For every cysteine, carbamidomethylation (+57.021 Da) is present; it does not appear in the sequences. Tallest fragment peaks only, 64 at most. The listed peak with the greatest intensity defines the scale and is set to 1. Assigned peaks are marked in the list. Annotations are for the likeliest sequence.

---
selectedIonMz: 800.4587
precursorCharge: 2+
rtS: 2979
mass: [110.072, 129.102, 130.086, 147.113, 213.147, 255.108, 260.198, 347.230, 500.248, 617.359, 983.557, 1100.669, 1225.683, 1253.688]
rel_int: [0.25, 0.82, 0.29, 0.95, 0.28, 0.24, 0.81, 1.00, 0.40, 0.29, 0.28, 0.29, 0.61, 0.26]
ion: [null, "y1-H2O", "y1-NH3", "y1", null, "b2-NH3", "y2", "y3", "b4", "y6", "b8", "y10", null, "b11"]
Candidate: DRLDKELIGNVSLK - probable
Error: +2.3 ppm; Source protein: Translational GTPase TypA (typA, A0ACD4B2Q7); Measured neutral mass: 1598.903 Da

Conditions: Taxonomy: Microbacterium sp. Conditions of this sample: strain: HG3. Protease: trypsin. The mass spectrometer was Q Exactive HF.